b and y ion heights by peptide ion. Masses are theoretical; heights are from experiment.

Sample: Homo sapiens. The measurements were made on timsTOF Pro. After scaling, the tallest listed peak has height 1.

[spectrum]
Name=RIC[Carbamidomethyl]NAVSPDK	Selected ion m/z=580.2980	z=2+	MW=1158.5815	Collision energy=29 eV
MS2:
359.193 0.56 y3 | 446.225 0.28 y4 | 615.303 0.80 b5 | 714.372 1.00 b6 | 801.404 0.43 b7

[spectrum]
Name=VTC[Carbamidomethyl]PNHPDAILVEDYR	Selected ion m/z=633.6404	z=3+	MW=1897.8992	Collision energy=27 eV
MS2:
338.182 0.56 y2 | 453.209 0.59 y3 | 454.248 0.97 y7(2+) | 496.716 0.60 b9(2+) | 553.258 0.73 b10(2+) | 572.250 0.49 b5 | 582.252 0.53 y4 | 595.806 0.62 y10(2+) |
609.800 0.47 b11(2+) | 664.336 0.51 y11(2+) | 681.320 0.63 y5 | 769.884 0.51 y13(2+) | 794.404 0.30 y6 | 849.899 0.40 y14(2+) | 900.423 1.00 y15(2+) | 907.488 0.48 y7

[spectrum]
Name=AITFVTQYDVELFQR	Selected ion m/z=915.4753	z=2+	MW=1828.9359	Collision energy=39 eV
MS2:
303.178 0.84 y2 | 433.245 0.68 b4 | 450.246 0.61 y3 | 532.313 0.80 b5 | 563.330 0.77 y4 | 633.361 0.53 b6 | 692.373 0.90 y5 | 791.441 0.37 y6 |
906.468 0.48 y7 | 1039.510 0.43 b9 | 1197.590 0.62 y9 | 1298.638 1.00 y10

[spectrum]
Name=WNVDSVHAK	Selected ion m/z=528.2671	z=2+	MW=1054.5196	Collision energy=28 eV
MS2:
355.209 1.00 y3 | 454.277 0.50 y4 | 541.309 0.47 y5 | 656.336 0.48 y6 | 755.405 0.32 y7 | 869.448 0.87 y8 | 909.421 0.50 b8

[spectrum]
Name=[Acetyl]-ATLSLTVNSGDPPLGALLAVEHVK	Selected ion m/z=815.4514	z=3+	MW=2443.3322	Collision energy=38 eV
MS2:
328.187 0.20 b3 | 383.240 0.42 y3 | 398.240 0.20 y7(2+) | 415.219 0.59 b4 | 454.782 0.50 y8(2+) | 490.300 0.28 y9(2+) | 512.283 0.48 y4 | 528.303 0.35 b5 |
611.351 0.31 y5 | 623.880 0.55 y12(2+) | 629.350 0.35 b6 | 672.406 1.00 y13(2+) | 682.388 0.58 y6 | 729.919 0.41 y14(2+) | 758.430 0.39 y15(2+) | 795.472 0.33 y7 |
801.946 0.32 y16(2+) | 842.462 0.17 b8 | 858.968 0.30 y17(2+) | 908.502 0.38 y18(2+) | 908.556 0.09 y8 | 929.494 0.30 b9 | 959.026 0.17 y19(2+) | 979.594 0.21 y9 |
1015.568 0.26 y20(2+) | 1036.615 0.03 y10 | 1059.084 0.28 y21(2+) | 1149.699 0.18 y11 | 1198.595 0.19 b12 | 1246.752 0.22 y12 | 1343.805 0.19 y13 | 1515.853 0.43 y15

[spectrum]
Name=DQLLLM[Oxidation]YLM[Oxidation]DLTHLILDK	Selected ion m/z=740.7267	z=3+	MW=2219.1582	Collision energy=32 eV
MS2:
244.093 0.99 b2 | 262.140 0.26 y2 | 357.177 1.00 b3 | 375.224 0.24 y3 | 470.261 0.31 b4 | 583.345 0.30 b5 | 601.392 0.16 y5 | 607.826 0.19 y10(2+) |
664.368 0.19 y11(2+) | 730.380 0.35 b6 | 738.451 0.37 y6 | 745.900 0.30 y12(2+) | 819.417 0.32 y13(2+) | 839.499 0.17 y7 | 866.936 0.34 b14(2+) | 875.960 0.38 y14(2+) |
923.478 0.42 b15(2+) | 932.502 0.59 y15(2+) | 989.044 0.27 y16(2+) | 1153.563 0.18 b9 | 1214.645 0.10 y10 | 1490.792 0.17 y12

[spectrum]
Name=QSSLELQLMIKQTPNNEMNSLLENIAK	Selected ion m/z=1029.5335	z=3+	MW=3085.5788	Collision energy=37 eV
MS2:
218.150 0.31 y2 | 445.277 0.31 y4 | 501.285 0.19 y9(2+) | 636.355 0.24 b11(2+) | 688.348 0.30 y12(2+) | 1029.038 0.21 y18(2+) | 1030.524 1.00 b9

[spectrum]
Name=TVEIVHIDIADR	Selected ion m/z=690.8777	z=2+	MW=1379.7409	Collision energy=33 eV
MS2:
201.123 0.41 b2 | 330.166 0.73 b3 | 361.183 0.72 y3 | 443.250 0.45 b4 | 474.267 1.00 y4 | 542.318 0.30 b5 | 589.294 0.50 y5 | 679.377 0.27 b6 |
702.378 0.40 y6 | 792.461 0.65 b7 | 839.437 0.29 y7 | 907.488 0.31 b8 | 938.505 0.32 y8 | 1020.572 0.16 b9 | 1051.589 0.29 y9 | 1091.609 0.15 b10 |
1180.632 0.31 y10 | 1206.636 0.24 b11

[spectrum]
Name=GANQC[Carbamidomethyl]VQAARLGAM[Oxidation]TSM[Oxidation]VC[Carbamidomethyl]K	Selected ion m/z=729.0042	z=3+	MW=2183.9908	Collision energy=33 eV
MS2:
480.203 0.61 y8(2+) | 531.198 0.72 b5 | 630.266 0.84 b6 | 643.307 0.64 y11(2+) | 714.344 0.32 y13(2+) | 741.327 1.00 y6 | 758.325 0.60 b7 | 829.362 0.80 b8 |
959.399 0.28 y8

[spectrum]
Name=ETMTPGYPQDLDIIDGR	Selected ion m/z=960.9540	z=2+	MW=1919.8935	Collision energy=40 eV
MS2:
232.140 1.00 y2 | 347.167 0.32 y3 | 460.251 0.65 y4 | 463.186 0.23 b4 | 688.362 0.23 y6 | 780.323 0.29 b7 | 877.376 0.77 b8 | 916.473 0.45 y8 |
1005.435 0.39 b9 | 1141.585 0.62 y10 | 1461.657 0.44 b13

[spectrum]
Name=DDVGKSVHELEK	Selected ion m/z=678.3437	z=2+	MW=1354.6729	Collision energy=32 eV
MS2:
276.155 0.71 y2 | 387.151 0.81 b4 | 389.239 1.00 y3 | 518.282 0.52 y4 | 838.405 0.26 b8 | 967.448 0.59 b9 | 969.536 0.25 y8 | 1080.532 0.45 b10 |
1209.575 0.20 b11

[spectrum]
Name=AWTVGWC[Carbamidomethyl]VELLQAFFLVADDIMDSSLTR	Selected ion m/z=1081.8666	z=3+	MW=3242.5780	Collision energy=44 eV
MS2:
359.171 0.70 b3 | 458.240 0.64 b4 | 476.283 0.65 y4 | 563.315 0.53 y5 | 661.816 1.00 y12(2+) | 678.342 0.31 y6 | 701.341 0.79 b6 | 809.382 0.98 y7 |
922.466 0.96 y8 | 960.440 0.59 b8 | 1037.493 0.66 y9 | 1223.557 0.25 y11 | 1322.626 0.81 y12

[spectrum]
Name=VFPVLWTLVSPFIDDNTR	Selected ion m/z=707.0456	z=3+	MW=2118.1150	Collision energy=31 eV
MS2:
489.238 0.56 y8(2+) | 532.754 0.63 y9(2+) | 556.349 0.25 b5 | 620.263 0.46 y5 | 733.348 1.00 y6 | 880.416 0.48 y7 | 936.996 0.80 y16(2+) | 977.469 0.45 y8 |
1064.501 0.61 y9 | 1377.701 0.06 y12

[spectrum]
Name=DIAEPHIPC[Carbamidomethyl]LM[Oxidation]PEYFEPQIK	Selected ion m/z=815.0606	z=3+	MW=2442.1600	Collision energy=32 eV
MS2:
229.118 0.78 b2 | 300.155 0.78 b3 | 429.198 0.35 b4 | 575.793 0.63 y9(2+) | 647.302 0.48 b11(2+) | 649.310 0.38 y10(2+) | 663.310 0.70 b6 | 776.394 0.36 b7 |
834.394 1.00 y13(2+) | 841.881 0.67 b14(2+) | 924.483 0.65 y7 | 959.466 0.29 y15(2+) | 1033.477 0.33 b9 | 1108.032 0.25 y18(2+) | 1150.578 0.35 y9